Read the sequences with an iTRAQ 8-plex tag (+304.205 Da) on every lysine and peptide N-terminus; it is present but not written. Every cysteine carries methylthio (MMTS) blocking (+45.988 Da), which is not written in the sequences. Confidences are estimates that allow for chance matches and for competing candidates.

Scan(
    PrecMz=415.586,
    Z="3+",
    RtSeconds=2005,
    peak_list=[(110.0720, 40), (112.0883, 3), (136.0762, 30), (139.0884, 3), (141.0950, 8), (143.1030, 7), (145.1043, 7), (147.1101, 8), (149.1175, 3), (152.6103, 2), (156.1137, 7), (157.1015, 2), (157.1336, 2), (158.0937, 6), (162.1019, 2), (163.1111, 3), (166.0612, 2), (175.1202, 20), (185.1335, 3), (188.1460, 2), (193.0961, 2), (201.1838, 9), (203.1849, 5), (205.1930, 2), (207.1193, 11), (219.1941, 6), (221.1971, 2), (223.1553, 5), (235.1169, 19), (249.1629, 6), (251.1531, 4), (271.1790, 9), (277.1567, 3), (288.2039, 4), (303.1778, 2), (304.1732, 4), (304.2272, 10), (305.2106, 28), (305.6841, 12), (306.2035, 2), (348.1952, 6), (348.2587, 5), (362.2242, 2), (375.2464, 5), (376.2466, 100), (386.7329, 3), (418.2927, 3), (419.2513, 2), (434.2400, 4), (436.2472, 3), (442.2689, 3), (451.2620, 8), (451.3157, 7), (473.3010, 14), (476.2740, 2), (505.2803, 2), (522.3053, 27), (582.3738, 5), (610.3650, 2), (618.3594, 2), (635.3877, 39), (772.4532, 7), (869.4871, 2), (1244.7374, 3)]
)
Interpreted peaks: 376.2466 b1 | 110.0720 H immonium | 635.3877 y5 | 136.0762 Y immonium | 305.2106 tag ion | 522.3053 y4 | 175.1202 y1 | 235.1169 int(PH) | 473.3010 b2 | 305.6841 b3 2+ | 271.1790 y2-NH3 | 451.2620 y3 | 772.4532 y6 | 158.0937 y1-NH3 | 582.3738 a3 | 348.2587 a1 | 288.2039 y2 | 434.2400 y3-NH3 | 277.1567 int(YL) | 1244.7374 precursor | 112.0883 R-NH3 immonium | 386.7329 y6 2+ | 618.3594 y5-NH3 | 505.2803 y4-NH3 | 610.3650 b3 | 869.4871 y7 | 362.2242 b4 2+
Call: APHLAYLR
Conf.: confident
Chemical formula: C51[13C]7H93N16[15N]O13 | Calculated mass: 1243.7344 Da | Explained intensity: 71% | Observed mass: 1243.736 Da

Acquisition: The sample was obtained from Homo sapiens. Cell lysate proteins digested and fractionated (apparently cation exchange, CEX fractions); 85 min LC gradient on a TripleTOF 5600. Recorded for this sample: strain: Calu-3; material: cells. The peptides result from digestion with trypsin. Source instrument: TripleTOF 5600.